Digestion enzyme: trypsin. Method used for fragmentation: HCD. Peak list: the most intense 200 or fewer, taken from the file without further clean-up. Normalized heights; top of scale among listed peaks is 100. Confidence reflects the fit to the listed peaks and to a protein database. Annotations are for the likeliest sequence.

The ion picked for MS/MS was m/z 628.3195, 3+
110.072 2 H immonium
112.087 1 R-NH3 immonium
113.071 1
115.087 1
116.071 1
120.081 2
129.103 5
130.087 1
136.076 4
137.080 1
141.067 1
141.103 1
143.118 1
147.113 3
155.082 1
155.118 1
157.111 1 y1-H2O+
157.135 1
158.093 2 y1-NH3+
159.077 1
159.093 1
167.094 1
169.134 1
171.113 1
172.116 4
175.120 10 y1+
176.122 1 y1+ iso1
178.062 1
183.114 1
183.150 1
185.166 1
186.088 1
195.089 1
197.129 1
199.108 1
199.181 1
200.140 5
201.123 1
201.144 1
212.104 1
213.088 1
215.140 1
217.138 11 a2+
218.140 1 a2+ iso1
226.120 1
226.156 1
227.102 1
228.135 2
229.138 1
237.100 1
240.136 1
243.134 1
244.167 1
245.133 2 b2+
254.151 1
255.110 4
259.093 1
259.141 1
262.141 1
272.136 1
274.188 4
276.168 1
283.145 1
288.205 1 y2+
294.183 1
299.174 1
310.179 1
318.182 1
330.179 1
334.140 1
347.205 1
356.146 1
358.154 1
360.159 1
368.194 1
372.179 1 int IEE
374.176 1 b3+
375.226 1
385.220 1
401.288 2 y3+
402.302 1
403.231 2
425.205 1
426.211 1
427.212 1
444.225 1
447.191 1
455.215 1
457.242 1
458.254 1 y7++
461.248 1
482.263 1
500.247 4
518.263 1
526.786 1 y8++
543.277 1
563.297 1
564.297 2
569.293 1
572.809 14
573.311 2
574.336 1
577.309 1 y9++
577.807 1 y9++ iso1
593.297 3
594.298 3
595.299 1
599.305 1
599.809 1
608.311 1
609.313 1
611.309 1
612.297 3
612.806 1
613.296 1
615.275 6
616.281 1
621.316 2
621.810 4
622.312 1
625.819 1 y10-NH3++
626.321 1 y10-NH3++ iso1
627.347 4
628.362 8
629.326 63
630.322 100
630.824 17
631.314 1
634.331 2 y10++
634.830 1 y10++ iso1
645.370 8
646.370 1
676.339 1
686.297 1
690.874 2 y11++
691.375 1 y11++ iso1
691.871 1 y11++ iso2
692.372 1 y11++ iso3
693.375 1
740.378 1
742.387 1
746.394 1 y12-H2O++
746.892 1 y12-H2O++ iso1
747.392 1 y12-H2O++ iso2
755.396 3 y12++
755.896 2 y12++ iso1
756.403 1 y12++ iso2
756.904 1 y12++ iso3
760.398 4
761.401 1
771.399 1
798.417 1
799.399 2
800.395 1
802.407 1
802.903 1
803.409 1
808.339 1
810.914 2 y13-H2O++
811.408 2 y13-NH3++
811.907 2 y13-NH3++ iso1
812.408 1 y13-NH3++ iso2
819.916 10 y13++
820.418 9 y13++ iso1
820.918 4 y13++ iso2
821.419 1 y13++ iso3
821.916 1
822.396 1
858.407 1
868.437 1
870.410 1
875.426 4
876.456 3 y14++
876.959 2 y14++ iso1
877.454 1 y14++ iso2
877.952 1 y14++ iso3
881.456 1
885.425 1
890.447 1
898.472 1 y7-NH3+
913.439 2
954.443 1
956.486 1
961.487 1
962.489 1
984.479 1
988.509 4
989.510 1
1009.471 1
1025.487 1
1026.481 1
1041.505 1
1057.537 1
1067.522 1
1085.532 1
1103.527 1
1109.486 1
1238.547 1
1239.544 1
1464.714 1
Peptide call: MIEEINTHNREDILR (confidence 99%)
Mods: none
Formula: C78H131N25O27S
Precursor mass error: -0.0 ppm
Share of listed intensity explained: 20%
Cleavages seen: 11 of 14
Observed mass: 1881.937 Da